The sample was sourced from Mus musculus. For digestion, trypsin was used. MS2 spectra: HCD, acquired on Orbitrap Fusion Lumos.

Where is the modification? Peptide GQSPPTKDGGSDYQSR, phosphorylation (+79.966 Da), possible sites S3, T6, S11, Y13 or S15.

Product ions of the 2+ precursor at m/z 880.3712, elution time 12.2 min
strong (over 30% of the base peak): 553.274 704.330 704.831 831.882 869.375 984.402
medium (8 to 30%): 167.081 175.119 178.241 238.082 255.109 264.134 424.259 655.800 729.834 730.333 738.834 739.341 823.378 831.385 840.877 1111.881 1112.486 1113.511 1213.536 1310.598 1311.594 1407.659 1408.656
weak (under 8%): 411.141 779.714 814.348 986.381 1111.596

Localization to S3 is in line with y13++ at 704.330, y11 at 1213.536 and y12 at 1310.598; localization to T6 is not. A fit to y13++ at 704.330, y8 at 869.375 and y9 at 984.402 is obtained with S3 and not with S11. With the modification on S3 there is a fit to y13++ at 704.330, y8 at 869.375 and y9 at 984.402; with it on Y13 there is not. S3 carries the modification: GQS[+79.9663]PPTKDGGSDYQSR.

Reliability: 99%
Assigned peaks:
175.119 → y1
553.274 → y4
869.375 → y8
984.402 → y9
1112.486 → y10
1213.536 → y11
1310.598 → y12
655.800 → y12++
1407.659 → y13
704.330 → y13++
738.834 → y14-H3PO4++
255.109 → b3-H3PO4
831.385 → prec-H3PO4++
424.259 → int. PPTK
704.831 → y13++ isotope
1311.594 → y12 isotope
1408.656 → y13 isotope